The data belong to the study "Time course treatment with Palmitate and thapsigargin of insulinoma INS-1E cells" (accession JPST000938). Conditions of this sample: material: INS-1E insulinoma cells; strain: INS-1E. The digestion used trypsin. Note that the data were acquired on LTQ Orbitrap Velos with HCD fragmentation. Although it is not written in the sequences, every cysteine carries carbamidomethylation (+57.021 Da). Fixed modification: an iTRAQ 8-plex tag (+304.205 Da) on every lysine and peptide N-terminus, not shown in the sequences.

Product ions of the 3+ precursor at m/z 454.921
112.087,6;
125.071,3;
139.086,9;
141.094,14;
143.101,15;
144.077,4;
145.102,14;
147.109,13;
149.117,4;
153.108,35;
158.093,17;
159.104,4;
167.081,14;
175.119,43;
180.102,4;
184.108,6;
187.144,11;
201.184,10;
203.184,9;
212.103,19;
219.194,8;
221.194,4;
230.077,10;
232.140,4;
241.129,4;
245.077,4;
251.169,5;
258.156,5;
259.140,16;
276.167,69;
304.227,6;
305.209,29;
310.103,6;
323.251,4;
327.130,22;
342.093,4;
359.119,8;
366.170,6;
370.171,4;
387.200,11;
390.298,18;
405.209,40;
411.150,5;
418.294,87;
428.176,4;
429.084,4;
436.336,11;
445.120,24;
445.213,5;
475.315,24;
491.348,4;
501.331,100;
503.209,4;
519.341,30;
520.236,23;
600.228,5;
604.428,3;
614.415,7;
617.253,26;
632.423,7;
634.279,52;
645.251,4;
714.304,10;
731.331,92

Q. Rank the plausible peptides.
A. {"ITLPNDETR": "firm, 99%"}

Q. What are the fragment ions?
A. 501.33 = b2-H2O | 731.33 = y6 | 418.29 = b1 | 276.17 = y2 | 634.28 = y5 | 175.12 = y1 | 405.21 = y3 | 519.34 = b2 | 305.21 = whole tag | 617.25 = y5-NH3 | 520.24 = y4 | 327.13 = internal-PND | 212.10 = internal-PN | 390.30 = a1 | 158.09 = y1-NH3 | 259.14 = y2-NH3 | 387.20 = y3-H2O | 230.08 = internal-ND | 714.30 = y6-NH3 | 359.12 = internal-NDE | 614.42 = b3-H2O | 632.42 = b3 | 112.09 = R-NH3 immonium | 366.17 = y6(2+) | 184.11 = internal-PN-CO | 258.16 = y2-H2O | 491.35 = a2 | 503.21 = y4-NH3 | 245.08 = internal-DE | 604.43 = a3

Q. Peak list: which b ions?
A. b1, b2 and b3.

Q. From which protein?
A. Ubiquitin conjugation factor E4 (Ube4b, A0A8I6GAW9, Rattus norvegicus), residues 804 to 812 (not unique: other genes encoding it, 1).

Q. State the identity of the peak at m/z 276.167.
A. The identity of the m/z 276.167 peak is y2: the last 2 residues (TR), charge 1+.